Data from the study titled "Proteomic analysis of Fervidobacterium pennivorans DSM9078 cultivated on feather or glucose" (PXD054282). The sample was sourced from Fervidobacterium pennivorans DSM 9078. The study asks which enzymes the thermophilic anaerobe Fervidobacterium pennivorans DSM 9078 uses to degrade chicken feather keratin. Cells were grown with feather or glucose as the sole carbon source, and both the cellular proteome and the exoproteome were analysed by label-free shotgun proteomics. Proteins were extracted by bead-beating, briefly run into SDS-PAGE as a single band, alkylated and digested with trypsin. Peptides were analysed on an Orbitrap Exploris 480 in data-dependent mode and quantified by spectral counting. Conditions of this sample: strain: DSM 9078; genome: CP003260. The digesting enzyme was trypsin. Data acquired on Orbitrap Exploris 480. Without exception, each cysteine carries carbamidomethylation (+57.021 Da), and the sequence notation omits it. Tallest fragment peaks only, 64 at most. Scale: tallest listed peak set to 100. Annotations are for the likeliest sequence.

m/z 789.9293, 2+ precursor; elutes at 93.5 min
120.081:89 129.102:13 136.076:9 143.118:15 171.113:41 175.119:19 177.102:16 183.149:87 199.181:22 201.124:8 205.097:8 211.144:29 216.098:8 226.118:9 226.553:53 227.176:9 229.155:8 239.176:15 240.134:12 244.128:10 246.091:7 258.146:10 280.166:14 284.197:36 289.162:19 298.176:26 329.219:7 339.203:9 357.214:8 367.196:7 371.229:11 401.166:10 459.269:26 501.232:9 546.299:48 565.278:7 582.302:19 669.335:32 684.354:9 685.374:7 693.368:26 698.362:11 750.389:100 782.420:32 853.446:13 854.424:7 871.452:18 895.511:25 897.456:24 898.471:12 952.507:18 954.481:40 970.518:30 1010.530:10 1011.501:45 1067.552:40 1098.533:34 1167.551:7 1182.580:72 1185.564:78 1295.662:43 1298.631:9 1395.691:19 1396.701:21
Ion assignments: y1 175.119; y4 582.302; y5 669.335; y6 782.420; y7 895.511; y8 1010.530; y9 1067.552; y10 1182.580; y11 1295.662; b2 171.113; b3 284.197; b7 684.354; y4-NH3 565.278; a2 143.118; int. ISP-H2O 280.166; int. ISP 298.176; int. IDGD 401.166; imm. F 120.081; imm. Y 136.076
Match: VAIIDGDIISPYFR
Confidence in the match: 0.99
Elemental formula: C74H115N17O21 | Monoisotopic mass: 1577.8453 Da | Explained intensity: 36% | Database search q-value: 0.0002 | Protein: Cobalamin biosynthesis protein CobQ (Ferpe_0347, H9UAE5) | Location: 33-46 | Organism: Fervidobacterium pennivorans | Observed mass: 1577.844 Da | Residues the ladder does not order: V1-A2, P11-F13